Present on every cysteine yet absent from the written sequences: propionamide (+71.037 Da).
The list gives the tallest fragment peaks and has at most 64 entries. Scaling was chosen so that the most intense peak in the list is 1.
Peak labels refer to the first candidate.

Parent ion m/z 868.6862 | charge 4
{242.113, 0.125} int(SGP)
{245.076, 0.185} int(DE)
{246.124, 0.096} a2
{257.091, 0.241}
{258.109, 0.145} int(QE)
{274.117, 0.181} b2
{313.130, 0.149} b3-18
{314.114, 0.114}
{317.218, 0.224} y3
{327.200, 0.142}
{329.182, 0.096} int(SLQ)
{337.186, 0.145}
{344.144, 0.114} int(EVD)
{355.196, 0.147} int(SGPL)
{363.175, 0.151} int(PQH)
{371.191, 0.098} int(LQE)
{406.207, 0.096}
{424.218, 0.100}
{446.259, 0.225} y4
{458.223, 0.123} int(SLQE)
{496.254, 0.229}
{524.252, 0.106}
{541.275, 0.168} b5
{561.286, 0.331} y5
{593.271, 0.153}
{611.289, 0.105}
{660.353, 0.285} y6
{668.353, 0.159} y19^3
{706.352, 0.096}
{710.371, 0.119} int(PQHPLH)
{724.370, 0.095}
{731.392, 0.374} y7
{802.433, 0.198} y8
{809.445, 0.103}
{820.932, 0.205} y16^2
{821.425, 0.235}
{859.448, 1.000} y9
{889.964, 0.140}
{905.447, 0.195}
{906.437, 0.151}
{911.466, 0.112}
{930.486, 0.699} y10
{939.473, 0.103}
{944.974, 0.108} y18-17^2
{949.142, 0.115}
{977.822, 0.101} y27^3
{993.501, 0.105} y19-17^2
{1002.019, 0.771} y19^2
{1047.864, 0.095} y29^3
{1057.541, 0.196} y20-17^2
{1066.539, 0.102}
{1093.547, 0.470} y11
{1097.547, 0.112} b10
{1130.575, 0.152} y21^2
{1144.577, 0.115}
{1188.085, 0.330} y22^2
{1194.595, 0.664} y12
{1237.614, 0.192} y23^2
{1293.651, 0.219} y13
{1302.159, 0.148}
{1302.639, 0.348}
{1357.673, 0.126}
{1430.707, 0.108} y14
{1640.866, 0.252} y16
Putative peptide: WSGPLSLQEVDEQPQHPLHVTYAGAAVDELGK (confidence 99%)
PTMs: none | Precursor mass error: +1.5 ppm | Share of listed intensity explained: 72% | Cleavages seen: 20 of 31 | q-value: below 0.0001 | Organism: Homo sapiens | Order not fixed by the main ion series: W1-S2, P4-L5, S6-E9, E12-Q13, P14-H16, P17-L18, L30-K32

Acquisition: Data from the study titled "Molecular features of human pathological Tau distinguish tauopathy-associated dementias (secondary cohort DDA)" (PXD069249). organism=Homo sapiens. The digest was prepared with trypsin. For these measurements the instrument was Q Exactive HF and fragmentation was done by HCD.